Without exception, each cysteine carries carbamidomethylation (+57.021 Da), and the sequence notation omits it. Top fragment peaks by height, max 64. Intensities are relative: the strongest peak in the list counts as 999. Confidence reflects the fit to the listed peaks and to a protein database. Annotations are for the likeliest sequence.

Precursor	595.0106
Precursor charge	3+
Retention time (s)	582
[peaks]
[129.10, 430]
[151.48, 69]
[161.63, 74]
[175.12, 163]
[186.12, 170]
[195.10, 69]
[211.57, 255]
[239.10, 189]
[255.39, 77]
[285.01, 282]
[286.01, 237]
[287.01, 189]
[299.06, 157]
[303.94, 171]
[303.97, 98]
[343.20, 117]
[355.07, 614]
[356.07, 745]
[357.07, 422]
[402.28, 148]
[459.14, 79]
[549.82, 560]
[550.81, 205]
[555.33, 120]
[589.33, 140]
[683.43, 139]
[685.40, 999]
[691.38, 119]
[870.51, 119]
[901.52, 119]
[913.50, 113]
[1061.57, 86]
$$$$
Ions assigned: 175.12 y1 | 343.20 y6^2+ | 402.28 y3 | 549.82 b10^2+ | 550.81 y10^2+ | 555.33 b5 | 589.33 prec-NH3^3+ | 683.43 b6 | 685.40 y6 | 691.38 b13^2+ | 870.51 y8 | 913.50 b8
What it could be: {"RPTSIKTEGKPADVKR": "fairly confident, 90%"}
Chemical formula: C76H135N25O24; Precursor error: -0.7 ppm; Share of listed intensity explained: 39%; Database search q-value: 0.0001; Protein match: Microtubule-associated protein 4 (Map4, P27546); Observed mass: 1782.010 Da; Order taken from the database: R1-I5, T7-E8, G9-K10, P11-D13, V14-K15

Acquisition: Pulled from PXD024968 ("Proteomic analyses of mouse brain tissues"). Taxon: Mus musculus. Digestion: trypsin. Instrument: Q Exactive HF; fragmentation: HCD.